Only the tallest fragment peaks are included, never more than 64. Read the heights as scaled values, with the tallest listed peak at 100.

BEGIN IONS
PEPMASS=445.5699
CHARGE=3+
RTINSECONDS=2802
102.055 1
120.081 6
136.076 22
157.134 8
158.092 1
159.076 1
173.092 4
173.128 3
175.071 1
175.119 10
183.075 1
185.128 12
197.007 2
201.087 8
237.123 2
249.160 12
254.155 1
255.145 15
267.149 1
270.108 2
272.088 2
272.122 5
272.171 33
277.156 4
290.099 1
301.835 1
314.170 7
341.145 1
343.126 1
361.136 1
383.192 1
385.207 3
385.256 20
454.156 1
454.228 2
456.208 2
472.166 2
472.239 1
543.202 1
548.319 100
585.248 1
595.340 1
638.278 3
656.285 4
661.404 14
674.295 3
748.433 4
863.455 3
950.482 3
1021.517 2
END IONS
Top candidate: IAEASN[Deamidated]SIYIPR
Confidence: firm
PTMs: deamidation on N6
Chemical formula: C59H95N15O20
Theoretical neutral mass: 1333.6878 Da
Precursor error: +0.1 ppm
Bond coverage: 10 of 11
Protein match: V-type proton ATPase catalytic subunit A (SMACR_07533, A0A8S8ZUJ3)
Protein's organism: Sordaria macrospora
Measured neutral mass: 1333.688 Da
Fragment assignments: 175.119 (y1 +R); 272.171 (y2 +P); 385.256 (y3 +I); 548.319 (y4 +Y); 661.404 (y5 +I); 748.433 (y6 +S); 863.455 (y7 +N[Deamidated]); 950.482 (y8 +S); 1021.517 (y9 +A); 185.128 (b2 +IA); 314.170 (b3 +E); 385.207 (b4 +A); 472.239 (b5 +S); 674.295 (b7 +N[Deamidated]S); 158.092 (y1-17); 255.145 (y2-17); 454.228 (b5-18); 656.285 (b7-18); 157.134 (a2); 159.076 (int. AS); 173.092 (int. AE-28); 183.075 (int. AE-18); 201.087 (int. AE); 249.160 (int. IY-28); 272.088 (int. SN[Deamidated]S-18); 272.122 (int. AEA); 277.156 (int. IY); 290.099 (int. SN[Deamidated]S); 361.136 (int. ASN[Deamidated]S); 102.055 (immonium E); 136.076 (immonium Y)

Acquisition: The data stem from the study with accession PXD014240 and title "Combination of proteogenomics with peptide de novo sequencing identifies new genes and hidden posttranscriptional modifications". In terms of species, the sample is from Sordaria macrospora. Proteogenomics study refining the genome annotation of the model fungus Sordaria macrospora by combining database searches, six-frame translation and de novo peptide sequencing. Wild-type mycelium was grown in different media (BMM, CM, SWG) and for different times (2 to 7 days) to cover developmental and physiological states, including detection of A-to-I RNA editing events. Recorded for this sample: strain: R19027 (wild type); genotype: wild type; genome: PRJNA391581; material: mycelium; time: 7 days; medium: BMM liquid medium; method: trypsin digestion, pH 8. Digest: trypsin.